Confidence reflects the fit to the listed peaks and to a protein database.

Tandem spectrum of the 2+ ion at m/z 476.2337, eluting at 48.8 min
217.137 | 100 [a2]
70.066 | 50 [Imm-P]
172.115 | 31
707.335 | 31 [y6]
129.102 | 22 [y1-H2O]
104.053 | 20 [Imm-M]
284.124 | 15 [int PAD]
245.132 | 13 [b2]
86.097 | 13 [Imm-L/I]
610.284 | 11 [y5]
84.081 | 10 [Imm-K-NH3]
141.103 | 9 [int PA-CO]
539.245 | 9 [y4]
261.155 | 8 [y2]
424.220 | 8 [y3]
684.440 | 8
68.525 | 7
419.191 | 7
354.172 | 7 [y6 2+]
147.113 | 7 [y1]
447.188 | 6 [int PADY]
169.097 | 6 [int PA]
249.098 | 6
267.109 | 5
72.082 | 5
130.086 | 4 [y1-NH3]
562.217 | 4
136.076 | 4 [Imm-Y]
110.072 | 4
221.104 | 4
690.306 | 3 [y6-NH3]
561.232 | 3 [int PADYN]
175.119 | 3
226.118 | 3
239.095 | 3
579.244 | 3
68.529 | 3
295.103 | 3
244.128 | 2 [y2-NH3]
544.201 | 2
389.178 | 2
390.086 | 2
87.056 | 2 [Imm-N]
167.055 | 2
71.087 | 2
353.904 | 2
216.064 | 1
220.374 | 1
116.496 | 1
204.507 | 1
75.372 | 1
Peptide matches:
* MIPADYNK - 99%
Precursor mass error: -0.3 ppm
Cleavages seen: 6 of 7
From protein: Uncharacterized protein (LtaPh_3028900, A0A640KMF6)
Measured neutral mass: 950.453 Da

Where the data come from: The study's record names Leishmania tarentolae and Trypanosoma cruzi cruzi. Digested with trypsin. Mass spectrometer: Q Exactive.